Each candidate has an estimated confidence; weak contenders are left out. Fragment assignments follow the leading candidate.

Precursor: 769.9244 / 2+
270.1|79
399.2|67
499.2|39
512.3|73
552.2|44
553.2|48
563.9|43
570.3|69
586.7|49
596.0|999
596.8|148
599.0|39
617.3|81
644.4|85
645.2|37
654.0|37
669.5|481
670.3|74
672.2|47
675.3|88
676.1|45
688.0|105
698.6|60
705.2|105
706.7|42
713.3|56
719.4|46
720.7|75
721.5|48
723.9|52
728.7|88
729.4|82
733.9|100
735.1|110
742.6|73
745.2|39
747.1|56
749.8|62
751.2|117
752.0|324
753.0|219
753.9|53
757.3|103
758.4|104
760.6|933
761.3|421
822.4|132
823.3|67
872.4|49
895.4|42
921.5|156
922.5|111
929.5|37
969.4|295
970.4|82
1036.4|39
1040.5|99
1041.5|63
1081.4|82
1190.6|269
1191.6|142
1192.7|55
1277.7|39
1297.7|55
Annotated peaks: b5 = 499.2; b6-H2O = 552.2; b6-NH3 = 553.2; b6 = 570.3; y6 = 644.4; y14++ = 713.3; precursor-H2O++ = 760.6; y8 = 872.4; b9 = 895.4; y9 = 969.4; y9 isotope = 970.4; y10 = 1040.5; y10 isotope = 1041.5; b13 = 1277.7; y13 = 1297.7
Proposed peptides: {"LQGSLAPLDPATLDK": "99%"}
Error: -0.6 ppm
Intensity explained: 25%
Cleavages seen: 7 of 14
Order taken from the database: G3-L5, L8-D9, P10-L13, D14-K15

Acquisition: Proteins were cut into peptides with trypsin. Acquired with CID fragmentation. MS2 resolution: low (0.5 m/z tolerance).